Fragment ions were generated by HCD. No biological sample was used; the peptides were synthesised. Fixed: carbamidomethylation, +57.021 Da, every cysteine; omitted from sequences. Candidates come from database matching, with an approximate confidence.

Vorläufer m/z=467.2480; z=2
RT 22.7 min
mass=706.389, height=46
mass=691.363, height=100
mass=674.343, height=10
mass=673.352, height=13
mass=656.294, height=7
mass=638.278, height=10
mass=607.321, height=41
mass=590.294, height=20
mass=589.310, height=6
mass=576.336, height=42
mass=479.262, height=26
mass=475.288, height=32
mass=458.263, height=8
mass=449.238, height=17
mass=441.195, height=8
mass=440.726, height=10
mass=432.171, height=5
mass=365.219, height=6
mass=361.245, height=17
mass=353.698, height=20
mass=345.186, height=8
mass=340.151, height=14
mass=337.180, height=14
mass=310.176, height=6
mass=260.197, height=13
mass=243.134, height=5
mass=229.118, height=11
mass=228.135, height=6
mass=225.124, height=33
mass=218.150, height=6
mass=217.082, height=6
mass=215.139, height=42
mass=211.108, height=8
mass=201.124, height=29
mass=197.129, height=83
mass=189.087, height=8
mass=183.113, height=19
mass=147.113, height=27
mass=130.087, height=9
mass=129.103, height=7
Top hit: ELDTNTLK
ID confidence: very strong, 99%
Modified residues: none; Calculated mass: 932.4815 Da; Precursor mass error: -0.0 ppm; Share of listed intensity explained: 53%; Bond coverage: 6 of 7
Marked peaks: 691.36 y6+, 215.14 a2+, 576.34 y5+, 225.12 b2-H2O+, 475.29 y4+, 147.11 y1+, 361.25 y3+, 337.18 y6-H2O++, 340.15 b3-H2O+, 673.35 y6-H2O+, 260.20 y2+, 674.34 y6-NH3+, 130.09 y1-NH3+, 441.20 b4-H2O+, 189.09 int. DT-CO, 458.26 y4-NH3+, 656.29 b6-H2O+, 129.10 y1-H2O+, 217.08 int. DT, 243.13 b2+, 432.17 int. DTNT
Apparently also in the isolation window: EVVQNFAK (2+), giving 218.15 y2+, 229.12 b2+, 365.22 y3+, 479.26 y4+, 607.32 y5+, 706.39 y6+